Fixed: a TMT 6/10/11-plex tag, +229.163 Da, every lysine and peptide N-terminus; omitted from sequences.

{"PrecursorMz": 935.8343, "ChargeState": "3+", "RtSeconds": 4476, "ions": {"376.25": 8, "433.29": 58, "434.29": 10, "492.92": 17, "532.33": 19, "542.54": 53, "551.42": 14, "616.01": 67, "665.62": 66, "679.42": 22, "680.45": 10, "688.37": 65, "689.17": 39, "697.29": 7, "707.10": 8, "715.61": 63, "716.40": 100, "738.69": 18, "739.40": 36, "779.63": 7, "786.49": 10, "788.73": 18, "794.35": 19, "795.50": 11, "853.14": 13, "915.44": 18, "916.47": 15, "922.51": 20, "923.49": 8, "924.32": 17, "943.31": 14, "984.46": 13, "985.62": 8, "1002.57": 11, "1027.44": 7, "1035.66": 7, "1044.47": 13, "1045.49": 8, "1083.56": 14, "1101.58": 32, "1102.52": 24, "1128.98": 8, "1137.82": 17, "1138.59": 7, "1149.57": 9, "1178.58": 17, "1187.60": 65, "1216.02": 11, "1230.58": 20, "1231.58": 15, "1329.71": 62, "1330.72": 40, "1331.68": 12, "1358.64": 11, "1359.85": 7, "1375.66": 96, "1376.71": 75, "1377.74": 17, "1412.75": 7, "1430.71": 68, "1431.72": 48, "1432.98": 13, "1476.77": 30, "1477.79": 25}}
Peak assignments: 376.25 [y(1)+], 433.29 [y(2)+], 434.29 [y(2)+ M+1], 532.33 [y(3)+], 551.42 [b(9)++], 665.62 [b(11)++], 679.42 [y(4)+], 680.45 [y(4)+ M+1], 688.37 [y(10)++], 697.29 [b(5)-H2O+], 707.10 [b(12)-H2O++], 738.69 [y(11)++], 779.63 [y(12)-H2O++], 786.49 [b(6)+], 788.73 [y(12)++], 794.35 [y(5)+], 795.50 [y(5)+ M+1], 853.14 [y(13)++], 915.44 [b(7)+], 922.51 [y(6)+], 923.49 [y(6)+ M+1], 984.46 [b(8)-H2O+], 985.62 [b(8)-H2O+ M+1], 1002.57 [b(8)+], 1035.66 [y(7)+], 1083.56 [b(9)-H2O+], 1101.58 [b(9)+], 1102.52 [b(9)+ M+1], 1137.82 [b(19)++], 1149.57 [y(8)+], 1187.60 [b(20)++], 1216.02 [b(21)++], 1230.58 [b(10)+], 1231.58 [b(10)+ M+1], 1329.71 [b(11)+], 1330.72 [b(11)+ M+1], 1358.64 [y(10)-NH3+], 1375.66 [y(10)+], 1376.71 [y(10)+ M+1], 1412.75 [b(12)-H2O+], 1430.71 [b(12)+], 1431.72 [b(12)+ M+1], 1476.77 [y(11)+], 1477.79 [y(11)+ M+1]
Peptide: IVSGEAESVEVTPENLQDFVGK, probability 0.99
Modifications: only the fixed ones; Molecular formula: C118[13C]8H203N27[15N]2O42; Calculated mass: 2804.4849 Da; Mass error: -1.4 ppm; Intensity explained: 68%; Bonds covered: 15 of 21; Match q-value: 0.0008; Order not fixed by the main ion series: I1-A6, P13-E14

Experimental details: The origin of the sample is Homo sapiens. Peptides were produced with trypsin as the protease. Instrument: LTQ Orbitrap; fragmentation: CID. Fragment m/z values are accurate only to about 0.5.